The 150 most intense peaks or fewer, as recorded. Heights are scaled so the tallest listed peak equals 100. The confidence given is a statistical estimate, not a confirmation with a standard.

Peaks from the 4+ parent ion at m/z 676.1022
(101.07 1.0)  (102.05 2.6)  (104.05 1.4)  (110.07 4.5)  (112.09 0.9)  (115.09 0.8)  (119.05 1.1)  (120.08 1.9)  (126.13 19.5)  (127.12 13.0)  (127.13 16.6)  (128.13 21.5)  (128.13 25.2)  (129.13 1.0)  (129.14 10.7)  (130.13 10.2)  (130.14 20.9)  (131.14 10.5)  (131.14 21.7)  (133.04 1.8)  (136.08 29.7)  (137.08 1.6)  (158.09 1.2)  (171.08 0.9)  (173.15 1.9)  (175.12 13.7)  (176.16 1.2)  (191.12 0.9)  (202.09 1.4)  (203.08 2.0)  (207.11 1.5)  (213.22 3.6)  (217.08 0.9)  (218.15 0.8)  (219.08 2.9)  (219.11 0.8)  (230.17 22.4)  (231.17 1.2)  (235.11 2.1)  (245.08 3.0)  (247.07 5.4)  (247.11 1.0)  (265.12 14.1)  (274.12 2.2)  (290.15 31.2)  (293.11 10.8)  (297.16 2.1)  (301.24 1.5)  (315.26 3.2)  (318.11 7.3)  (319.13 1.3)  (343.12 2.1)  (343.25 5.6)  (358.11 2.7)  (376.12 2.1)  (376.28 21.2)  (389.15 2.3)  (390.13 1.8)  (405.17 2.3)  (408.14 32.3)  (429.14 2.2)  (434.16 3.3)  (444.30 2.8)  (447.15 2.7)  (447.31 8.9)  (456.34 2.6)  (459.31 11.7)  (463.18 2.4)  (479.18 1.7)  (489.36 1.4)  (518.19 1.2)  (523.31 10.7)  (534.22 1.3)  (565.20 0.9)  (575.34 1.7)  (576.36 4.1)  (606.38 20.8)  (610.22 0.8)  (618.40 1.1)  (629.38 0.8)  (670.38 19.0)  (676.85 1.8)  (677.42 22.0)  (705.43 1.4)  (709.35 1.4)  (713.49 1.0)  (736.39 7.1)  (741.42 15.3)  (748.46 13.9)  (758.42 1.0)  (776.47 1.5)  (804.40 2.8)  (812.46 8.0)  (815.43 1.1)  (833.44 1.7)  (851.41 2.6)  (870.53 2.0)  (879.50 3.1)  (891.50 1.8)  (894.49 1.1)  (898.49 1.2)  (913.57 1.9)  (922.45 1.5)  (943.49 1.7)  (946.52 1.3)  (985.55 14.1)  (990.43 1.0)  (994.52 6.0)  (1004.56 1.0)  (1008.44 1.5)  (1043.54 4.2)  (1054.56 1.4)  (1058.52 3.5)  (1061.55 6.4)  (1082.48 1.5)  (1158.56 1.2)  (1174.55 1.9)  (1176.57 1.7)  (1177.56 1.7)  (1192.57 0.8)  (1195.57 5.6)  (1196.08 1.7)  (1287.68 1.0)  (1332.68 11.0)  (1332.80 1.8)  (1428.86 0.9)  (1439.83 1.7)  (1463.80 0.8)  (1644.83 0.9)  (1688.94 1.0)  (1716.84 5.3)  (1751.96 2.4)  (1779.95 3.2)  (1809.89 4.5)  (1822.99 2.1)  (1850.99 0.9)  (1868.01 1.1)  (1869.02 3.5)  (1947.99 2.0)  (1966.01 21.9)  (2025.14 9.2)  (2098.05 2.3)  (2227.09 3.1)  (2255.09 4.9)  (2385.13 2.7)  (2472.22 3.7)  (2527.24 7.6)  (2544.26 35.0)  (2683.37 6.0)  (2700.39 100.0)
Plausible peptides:
#1 [+229.1629]-LLREEDNK[+229.1629]YC[+57.0215]ADC[+57.0215]EAK[+229.1629] 99%
Mods: a TMT 6/10/11-plex tag on the N-terminus, a TMT 6/10/11-plex tag on K8, carbamidomethylation on C10, carbamidomethylation on C13 and a TMT 6/10/11-plex tag on K16
Theoretical neutral mass: 2700.3820 Da
Error: -0.8 ppm
Share of listed intensity explained: 38%
Bond coverage: 11 of 15
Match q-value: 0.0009
Protein: Stromal membrane-associated protein 1 (SMAP1, Q8IYB5)
Position in protein: 24-39
Taxon: Homo sapiens
Matched peaks:
y1: 376.28
y2: 447.31
y3: 576.36
y4: 736.39
y5: 851.41
y6: 922.45
y7: 1082.48
y10: 1716.84
b1: 343.25
b2: 456.34
b5: 870.53
b6: 985.55
b10: 1779.95
b11: 1850.99
b12: 1966.01
b13^3+: 709.35
b14: 2255.09
b8-NH3: 1439.83
b12-H2O: 1947.99
a1: 315.26
a10: 1751.96
a11: 1822.99
a14: 2227.09
imm E: 102.05
imm R-NH3: 112.09
imm C(cam): 133.04
imm Y: 136.08
intact tag: 230.17
reporter: 126.13
reporter: 127.12
reporter: 127.13
reporter: 128.13
reporter: 128.13
reporter: 129.13
reporter: 129.14
reporter: 130.13
reporter: 130.14
reporter: 131.14
reporter: 131.14
imm Y 13C: 137.08
intact tag 13C: 231.17

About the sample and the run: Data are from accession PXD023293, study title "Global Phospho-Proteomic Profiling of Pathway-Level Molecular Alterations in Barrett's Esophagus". The sample under study is from Homo sapiens. Conditions of this sample: material: esophageal biopsy; multiplexed: Barrett's esophagus, paired adjacent normal and non-Barrett's control biopsies. Enzymatic digestion was performed using trypsin. The mass spectrometer was Q Exactive HF-X. Fragments with a clear isotope pattern were recalculated as singly charged ions.